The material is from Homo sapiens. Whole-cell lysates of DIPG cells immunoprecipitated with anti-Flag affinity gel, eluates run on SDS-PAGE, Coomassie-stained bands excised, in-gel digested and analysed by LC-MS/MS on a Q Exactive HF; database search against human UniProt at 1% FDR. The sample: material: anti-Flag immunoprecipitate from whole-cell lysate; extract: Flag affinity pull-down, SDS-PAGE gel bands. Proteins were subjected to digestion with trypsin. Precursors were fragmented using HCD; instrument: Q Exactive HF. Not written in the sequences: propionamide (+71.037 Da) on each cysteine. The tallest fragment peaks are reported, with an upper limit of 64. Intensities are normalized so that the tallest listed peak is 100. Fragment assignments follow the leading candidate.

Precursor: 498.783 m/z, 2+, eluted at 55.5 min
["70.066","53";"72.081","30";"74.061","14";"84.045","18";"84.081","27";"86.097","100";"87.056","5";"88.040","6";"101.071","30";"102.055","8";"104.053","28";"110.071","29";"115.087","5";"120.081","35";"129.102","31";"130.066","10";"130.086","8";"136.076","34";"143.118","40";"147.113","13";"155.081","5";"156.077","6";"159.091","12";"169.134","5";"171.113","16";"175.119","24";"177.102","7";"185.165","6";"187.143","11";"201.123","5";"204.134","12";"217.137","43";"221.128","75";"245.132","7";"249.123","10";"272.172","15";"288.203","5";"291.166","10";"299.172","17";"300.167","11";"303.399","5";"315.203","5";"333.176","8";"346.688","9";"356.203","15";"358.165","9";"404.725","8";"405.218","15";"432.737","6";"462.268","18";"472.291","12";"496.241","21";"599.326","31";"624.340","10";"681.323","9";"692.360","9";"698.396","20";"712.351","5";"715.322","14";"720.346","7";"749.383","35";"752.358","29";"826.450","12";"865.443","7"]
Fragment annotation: 175.119: y1 +R; 462.268: y4 +SVT; 599.326: y5 +H; 300.167: y5^2; 698.396: y6 +V; 826.450: y7 +Q; 171.113: b2 +GI; 299.172: b3 +Q; 404.725: y7-18^2; 405.218: y7-17^2; 143.118: a2; 72.081: imm. V; 74.061: imm. T; 84.045: imm. Q-17; 86.097: imm. L/I; 101.071: imm. Q; 110.071: imm. H
Best candidate: GIQVHSVTR
Confidence in the match: confident
Mods: none; Elemental formula: C42H73N15O13; Share of listed intensity explained: 38%; Bond coverage: 5 of 8; Source protein: Probable ATP-dependent RNA helicase DDX27 (DDX27, Q96GQ7); Organism: Homo sapiens; Measured neutral mass: 995.551 Da; Cleavage: one end was not made by the enzyme